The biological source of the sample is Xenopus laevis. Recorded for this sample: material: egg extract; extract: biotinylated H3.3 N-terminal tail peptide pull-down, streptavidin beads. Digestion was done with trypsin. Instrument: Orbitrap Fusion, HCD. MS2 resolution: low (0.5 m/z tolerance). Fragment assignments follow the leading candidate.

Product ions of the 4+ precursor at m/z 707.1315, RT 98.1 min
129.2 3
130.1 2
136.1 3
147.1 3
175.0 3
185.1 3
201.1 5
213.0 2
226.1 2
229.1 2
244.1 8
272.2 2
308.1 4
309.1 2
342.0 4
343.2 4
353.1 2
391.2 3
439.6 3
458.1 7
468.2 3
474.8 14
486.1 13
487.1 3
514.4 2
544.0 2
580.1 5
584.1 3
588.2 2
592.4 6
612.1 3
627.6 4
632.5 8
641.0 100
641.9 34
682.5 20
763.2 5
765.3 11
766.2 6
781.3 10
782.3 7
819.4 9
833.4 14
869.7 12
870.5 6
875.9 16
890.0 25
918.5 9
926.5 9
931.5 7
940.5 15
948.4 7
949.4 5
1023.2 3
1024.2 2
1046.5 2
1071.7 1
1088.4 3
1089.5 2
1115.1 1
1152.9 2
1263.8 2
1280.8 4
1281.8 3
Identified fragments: {"175.0": "y(1)", "185.1": "b(2)", "201.1": "y(3)++", "244.1": "a(3)", "272.2": "b(3)", "353.1": "b(4)-H2O", "468.2": "b(5)-H2O", "486.1": "b(5)", "487.1": "b(5) M+1", "514.4": "y(4)", "592.4": "y(10)++", "641.0": "y(11)++", "682.5": "y(18)+++ or b(7)", "781.3": "b(8)", "819.4": "y(22)+++", "869.7": "y(15)++", "1023.2": "y(18)++", "1088.4": "b(11)", "1089.5": "b(11) M+1", "1280.8": "y(11)", "1281.8": "y(11) M+1"}
Assignment: PSSVDPVVPPIPMNDPPPGFRDILLR 99%
Elemental formula: C129H205N33O36S
Bonds covered: 11 of 25
From protein: Pyruvate carboxylase (LOC108715122, A0A1L8GCZ4)
Position in protein: 522-547
Protein's organism: Xenopus laevis